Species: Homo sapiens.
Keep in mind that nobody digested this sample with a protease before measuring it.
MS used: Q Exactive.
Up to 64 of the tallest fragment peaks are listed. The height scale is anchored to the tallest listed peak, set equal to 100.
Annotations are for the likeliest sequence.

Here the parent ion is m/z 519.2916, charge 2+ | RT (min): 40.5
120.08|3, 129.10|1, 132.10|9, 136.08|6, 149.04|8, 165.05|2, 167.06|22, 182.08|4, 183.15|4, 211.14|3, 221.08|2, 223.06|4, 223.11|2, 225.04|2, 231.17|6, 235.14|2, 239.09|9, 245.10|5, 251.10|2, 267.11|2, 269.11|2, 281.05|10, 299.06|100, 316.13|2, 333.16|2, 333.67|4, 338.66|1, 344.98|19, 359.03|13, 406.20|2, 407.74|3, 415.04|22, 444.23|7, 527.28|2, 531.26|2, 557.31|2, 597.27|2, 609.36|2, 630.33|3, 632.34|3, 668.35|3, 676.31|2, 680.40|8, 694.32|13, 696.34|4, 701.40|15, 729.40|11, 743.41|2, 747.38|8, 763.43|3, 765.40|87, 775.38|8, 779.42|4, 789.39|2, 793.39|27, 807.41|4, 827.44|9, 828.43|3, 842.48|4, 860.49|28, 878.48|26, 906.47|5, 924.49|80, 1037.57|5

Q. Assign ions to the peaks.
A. 132.10 -> y(1); 136.08 -> immonium Y; 183.15 -> a(2); 211.14 -> b(2); 231.17 -> y(2); 316.13 -> int. PM(ox)A; 444.23 -> int. PM(ox)AK; 531.26 -> int. PM(ox)AKS; 557.31 -> b(5); 609.36 -> y(5); 680.40 -> y(6); 694.32 -> int. PM(ox)AKSY; 743.41 -> b(7)-64; 763.43 -> y(7)-64; 779.42 -> a(7); 789.39 -> b(7)-18; 807.41 -> b(7); 827.44 -> y(7); 860.49 -> y(8)-64; 924.49 -> y(8); 1037.57 -> precursor

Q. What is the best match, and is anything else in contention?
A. IPM(ox)AKSYVL
Estimated confidence: 99%
Other contenders: none

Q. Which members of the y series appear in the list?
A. y1, y2, y5, y6, y7 and y8.

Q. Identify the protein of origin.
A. Intermembrane lipid transfer protein VPS13A (VPS13A, Q96RL7), residues 1901 to 1909.

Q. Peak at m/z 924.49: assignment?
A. The annotation at m/z 924.49 is y(8), which stands for the last 8 residues (PMAKSYVL), charge 1+.

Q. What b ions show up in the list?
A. b2, b5 and b7.